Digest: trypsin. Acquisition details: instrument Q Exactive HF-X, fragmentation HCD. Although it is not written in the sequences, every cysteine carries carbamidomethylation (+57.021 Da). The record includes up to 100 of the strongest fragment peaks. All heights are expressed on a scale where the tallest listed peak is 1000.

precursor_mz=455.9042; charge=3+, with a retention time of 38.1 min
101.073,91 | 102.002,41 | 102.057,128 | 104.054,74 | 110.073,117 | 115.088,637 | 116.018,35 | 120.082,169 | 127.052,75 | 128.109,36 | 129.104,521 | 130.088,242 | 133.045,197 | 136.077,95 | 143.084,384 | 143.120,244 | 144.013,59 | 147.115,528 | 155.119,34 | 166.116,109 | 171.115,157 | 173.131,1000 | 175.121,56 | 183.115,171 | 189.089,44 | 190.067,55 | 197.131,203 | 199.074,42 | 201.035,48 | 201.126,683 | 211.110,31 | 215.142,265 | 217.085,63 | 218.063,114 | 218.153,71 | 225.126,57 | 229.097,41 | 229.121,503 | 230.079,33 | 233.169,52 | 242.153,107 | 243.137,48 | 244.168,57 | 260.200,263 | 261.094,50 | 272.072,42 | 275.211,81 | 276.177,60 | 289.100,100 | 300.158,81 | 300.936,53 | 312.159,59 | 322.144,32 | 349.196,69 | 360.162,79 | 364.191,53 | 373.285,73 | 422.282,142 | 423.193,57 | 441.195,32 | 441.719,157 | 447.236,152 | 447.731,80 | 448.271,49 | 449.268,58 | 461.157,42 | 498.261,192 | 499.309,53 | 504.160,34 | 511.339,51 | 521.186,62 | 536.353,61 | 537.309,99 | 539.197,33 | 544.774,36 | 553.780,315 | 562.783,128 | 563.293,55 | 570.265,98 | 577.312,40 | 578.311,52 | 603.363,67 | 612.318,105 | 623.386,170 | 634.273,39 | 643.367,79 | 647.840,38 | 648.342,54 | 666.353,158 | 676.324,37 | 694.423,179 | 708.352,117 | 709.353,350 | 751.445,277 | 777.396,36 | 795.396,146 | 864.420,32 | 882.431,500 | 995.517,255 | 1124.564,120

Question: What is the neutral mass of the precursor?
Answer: Neutral mass = 3 × (m/z − 1.00728) = 1364.691 Da.

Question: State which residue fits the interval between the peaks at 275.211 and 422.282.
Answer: Delta = 147.071; match: phenylalanine (F) (residue mass 147.068).

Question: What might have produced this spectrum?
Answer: AAVELSEEDFKK (highly likely)

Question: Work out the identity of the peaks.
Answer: [(102.057, "imm. E"), (115.088, "a2"), (120.082, "imm. F"), (129.104, "y1-18"), (130.088, "y1-17"), (143.084, "b2"), (147.115, "y1"), (242.153, "b3"), (275.211, "y2"), (300.158, "AVE internal"), (422.282, "y3"), (441.719, "y7^2"), (461.157, "SEED internal"), (498.261, "y8^2"), (537.309, "y4"), (553.780, "y9-18^2"), (562.783, "y9^2"), (612.318, "y10^2"), (647.840, "y11^2"), (648.342, "y5-18"), (666.353, "y5"), (795.396, "y6"), (864.420, "y7-18"), (882.431, "y7"), (995.517, "y8"), (1124.564, "y9")]

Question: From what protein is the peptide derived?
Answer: Rhodanese-like domain-containing protein (RAK27_06245, A0AAW9JP61, Carnobacterium maltaromaticum), residues 34 to 45.

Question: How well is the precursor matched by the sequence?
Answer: The m/z calculates to 455.9014, so the error is +6.1 ppm.